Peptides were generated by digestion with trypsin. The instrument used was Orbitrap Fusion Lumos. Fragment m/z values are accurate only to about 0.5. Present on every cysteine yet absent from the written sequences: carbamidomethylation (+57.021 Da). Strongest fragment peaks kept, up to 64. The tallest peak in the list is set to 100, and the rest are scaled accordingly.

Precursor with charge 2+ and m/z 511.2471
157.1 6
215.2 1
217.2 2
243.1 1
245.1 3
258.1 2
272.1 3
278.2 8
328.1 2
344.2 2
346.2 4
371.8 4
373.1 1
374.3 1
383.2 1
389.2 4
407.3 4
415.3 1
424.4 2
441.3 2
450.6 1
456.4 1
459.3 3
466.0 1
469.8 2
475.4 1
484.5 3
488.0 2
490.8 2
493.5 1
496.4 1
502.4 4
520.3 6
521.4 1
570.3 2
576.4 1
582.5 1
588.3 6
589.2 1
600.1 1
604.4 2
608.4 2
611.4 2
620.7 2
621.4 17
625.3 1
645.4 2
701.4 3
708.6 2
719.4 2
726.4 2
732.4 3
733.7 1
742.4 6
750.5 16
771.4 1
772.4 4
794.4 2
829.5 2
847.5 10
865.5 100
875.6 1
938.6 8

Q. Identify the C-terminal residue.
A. Residue: lysine (K).

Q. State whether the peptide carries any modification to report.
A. No modifications to list.

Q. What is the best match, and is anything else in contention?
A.
* GVDETLEMK, probability 99%

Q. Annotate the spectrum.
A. 157.1 (b2), 272.1 (b3), 278.2 (y2), 389.2 (y3-H2O), 407.3 (y3), 520.3 (y4), 521.4 (y4 iso1), 621.4 (y5), 732.4 (y6-H2O), 750.5 (y6), 847.5 (y7-H2O or a8), 865.5 (y7)

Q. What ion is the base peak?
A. Assignment for m/z 865.5: y7, i.e. the last 7 residues (DETLEMK), charge 1+.

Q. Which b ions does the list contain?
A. b2 and b3.

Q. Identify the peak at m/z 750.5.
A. The peak at m/z 750.5 is y6: the last 6 residues (ETLEMK), charge 1+.